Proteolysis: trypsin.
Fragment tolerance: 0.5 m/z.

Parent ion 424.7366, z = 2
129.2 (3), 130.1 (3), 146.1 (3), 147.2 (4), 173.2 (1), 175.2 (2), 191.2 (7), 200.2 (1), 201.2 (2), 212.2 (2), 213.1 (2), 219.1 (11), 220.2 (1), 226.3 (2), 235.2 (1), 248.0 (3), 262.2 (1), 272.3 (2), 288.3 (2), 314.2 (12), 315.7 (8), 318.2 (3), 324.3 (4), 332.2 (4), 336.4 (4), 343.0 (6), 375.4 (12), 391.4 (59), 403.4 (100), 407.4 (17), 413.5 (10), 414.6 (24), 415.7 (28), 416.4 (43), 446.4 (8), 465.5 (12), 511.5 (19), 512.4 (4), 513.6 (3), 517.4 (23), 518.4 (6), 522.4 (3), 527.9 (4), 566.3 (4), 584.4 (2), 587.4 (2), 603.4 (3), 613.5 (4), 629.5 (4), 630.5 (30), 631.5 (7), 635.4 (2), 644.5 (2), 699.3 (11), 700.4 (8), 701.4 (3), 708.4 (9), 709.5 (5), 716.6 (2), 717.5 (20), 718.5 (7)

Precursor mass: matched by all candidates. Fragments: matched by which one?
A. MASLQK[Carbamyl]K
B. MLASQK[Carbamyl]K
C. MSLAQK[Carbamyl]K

Candidate C. The number of matched b and y ions is 5 for A, 6 for B and 10 for C.

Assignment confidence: 0.90
Annotation:
129.2,y1-18
147.2,y1
191.2,a2
201.2,b2-18
219.1,b2
314.2,b3-18
318.2,y2
332.2,b3
403.4,b4
415.7,p-18^2
446.4,y3
517.4,y4
518.4,y4 iso1
613.5,y5-17
630.5,y5
631.5,y5 iso1
717.5,y6
718.5,y6 iso1